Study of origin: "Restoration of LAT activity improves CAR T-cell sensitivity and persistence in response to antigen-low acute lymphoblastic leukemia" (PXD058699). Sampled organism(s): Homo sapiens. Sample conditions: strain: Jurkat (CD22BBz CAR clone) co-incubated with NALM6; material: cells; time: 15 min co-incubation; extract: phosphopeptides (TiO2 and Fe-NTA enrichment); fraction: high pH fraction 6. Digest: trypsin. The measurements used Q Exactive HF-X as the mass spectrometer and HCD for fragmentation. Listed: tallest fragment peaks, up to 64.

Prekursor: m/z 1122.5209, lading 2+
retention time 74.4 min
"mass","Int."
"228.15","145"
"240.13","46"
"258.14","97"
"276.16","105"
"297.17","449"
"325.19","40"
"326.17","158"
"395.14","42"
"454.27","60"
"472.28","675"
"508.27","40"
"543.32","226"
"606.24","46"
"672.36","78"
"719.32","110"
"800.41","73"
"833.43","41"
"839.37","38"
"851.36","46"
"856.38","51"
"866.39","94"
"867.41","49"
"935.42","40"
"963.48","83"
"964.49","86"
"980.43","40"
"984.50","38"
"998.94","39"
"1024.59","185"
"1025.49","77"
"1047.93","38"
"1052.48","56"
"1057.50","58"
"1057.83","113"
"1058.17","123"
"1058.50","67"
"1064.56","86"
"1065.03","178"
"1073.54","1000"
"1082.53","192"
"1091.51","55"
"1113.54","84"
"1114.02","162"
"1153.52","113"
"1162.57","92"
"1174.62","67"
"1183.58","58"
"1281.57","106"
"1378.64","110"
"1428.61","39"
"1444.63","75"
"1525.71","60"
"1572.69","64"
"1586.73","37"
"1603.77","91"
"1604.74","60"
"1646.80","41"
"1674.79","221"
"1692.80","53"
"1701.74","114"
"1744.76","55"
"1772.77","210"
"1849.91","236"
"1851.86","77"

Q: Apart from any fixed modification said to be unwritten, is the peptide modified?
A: Reportable modification: yes; phosphorylation on S3.

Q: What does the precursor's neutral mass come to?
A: The m/z less the proton mass (1.00728), all multiplied by 2, is 2243.027 Da.

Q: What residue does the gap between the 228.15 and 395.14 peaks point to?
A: Observed difference: 166.99. Matching residue: serine (S) with phosphorylation. Residue mass: 167.00.

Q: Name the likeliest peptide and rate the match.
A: RAS[Phospho]PNLFSEAQYQEAPVEK (confident, 99%)

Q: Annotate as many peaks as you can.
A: b2+ = 228.15, y2-H2O+ = 258.14, y2+ = 276.16, b3-H3PO4+ = 297.17, int PNL = 325.19, int PVE = 326.17, b3+ = 395.14, y4-H2O+ = 454.27, y4+ = 472.28, b5-H3PO4+ = 508.27, y5+ = 543.32, b5+ = 606.24, y6+ = 672.36, b6+ = 719.32, y7+ = 800.41, b14++ = 851.36, b7+ = 866.39, b16++ = 935.42, y8+ = 963.48, b9-H3PO4+ = 984.50, precursor-H3PO4++ = 1073.54, precursor-NH3++ = 1114.02, b10+ = 1153.52, y10+ = 1162.57, b11-H3PO4+ = 1183.58, b11+ = 1281.57, y12+ = 1378.64, b12+ = 1444.63, y13+ = 1525.71, b13+ = 1572.69, b14-H3PO4+ = 1603.77, b15-H3PO4+ = 1674.79, b14+ = 1701.74, a15+ = 1744.76, b15+ = 1772.77, y16+ = 1849.91